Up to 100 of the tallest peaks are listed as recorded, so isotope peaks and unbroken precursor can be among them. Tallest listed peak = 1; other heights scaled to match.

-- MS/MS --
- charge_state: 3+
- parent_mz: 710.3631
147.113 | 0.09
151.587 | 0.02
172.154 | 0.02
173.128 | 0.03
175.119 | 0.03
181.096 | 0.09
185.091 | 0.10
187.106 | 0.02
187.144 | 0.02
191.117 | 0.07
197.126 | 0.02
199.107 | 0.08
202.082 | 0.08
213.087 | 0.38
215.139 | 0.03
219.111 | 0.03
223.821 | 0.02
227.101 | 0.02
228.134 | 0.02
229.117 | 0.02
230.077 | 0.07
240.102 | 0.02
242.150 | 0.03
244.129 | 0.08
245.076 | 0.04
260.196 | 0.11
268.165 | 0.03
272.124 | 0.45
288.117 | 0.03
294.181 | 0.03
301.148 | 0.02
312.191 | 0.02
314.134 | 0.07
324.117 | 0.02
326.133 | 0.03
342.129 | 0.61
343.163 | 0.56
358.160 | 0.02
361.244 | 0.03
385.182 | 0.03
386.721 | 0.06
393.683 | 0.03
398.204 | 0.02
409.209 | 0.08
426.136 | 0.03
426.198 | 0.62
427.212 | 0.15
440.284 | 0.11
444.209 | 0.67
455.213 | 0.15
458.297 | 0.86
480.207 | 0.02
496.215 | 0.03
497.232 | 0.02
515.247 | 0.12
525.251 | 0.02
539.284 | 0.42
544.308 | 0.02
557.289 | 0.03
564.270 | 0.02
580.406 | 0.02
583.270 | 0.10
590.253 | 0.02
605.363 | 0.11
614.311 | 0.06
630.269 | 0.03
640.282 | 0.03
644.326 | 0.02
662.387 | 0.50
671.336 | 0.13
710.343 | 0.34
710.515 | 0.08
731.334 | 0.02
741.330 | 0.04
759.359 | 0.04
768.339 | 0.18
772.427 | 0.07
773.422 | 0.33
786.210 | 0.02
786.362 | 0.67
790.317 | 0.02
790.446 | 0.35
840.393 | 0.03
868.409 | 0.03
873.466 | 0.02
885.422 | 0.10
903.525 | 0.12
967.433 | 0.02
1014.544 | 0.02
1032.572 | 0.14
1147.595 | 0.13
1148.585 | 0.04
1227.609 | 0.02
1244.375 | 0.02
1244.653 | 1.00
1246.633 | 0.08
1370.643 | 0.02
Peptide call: [Carbamidomethyl]-VDATLNDVPDEIQGFPTIK (0.75)
Precursor neutral mass: 2128.067 Da
Explained peaks:
147.113,y1
260.196,y2
361.244,y3
458.297,y4
605.363,y5
662.387,y6
790.446,y7
903.525,y8
1032.572,y9
1147.595,y10
1244.653,y11
272.124,b2
343.163,b3
444.209,b4
557.289,b5
671.336,b6
786.362,b7
885.422,b8
440.284,y4-H2O
294.181,y5-H2O^2
772.427,y7-H2O
773.422,y7-NH3
386.721,y7-H2O^2
614.311,y11-NH3^2
426.198,b4-H2O
539.284,b5-H2O
868.409,b8-NH3
244.129,a2
181.096,internal PT-H2O
185.091,internal PD-CO
187.144,internal TL-CO
197.126,internal VP
199.107,internal PT
202.082,internal ND-CO
213.087,internal PD
215.139,internal TL
228.134,internal LN
230.077,internal ND
242.150,internal IQ
245.076,internal DE
288.117,internal DAT
312.191,internal PTI
324.117,internal PDE-H2O
342.129,internal PDE
358.160,internal DEI
455.213,internal PDEI
583.270,internal PDEIQ

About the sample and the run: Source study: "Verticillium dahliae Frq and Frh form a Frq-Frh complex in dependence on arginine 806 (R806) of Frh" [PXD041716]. The analysed material came from Verticillium dahliae JR2. Sample conditions: strain: JR2; material: mycelium; medium: simulated xylem medium; time: 2 days; extract: GFP pull-down eluate. Digestion: trypsin. Spectra were acquired on Q Exactive HF. The software merged each recognised isotope cluster into one peak at charge 1.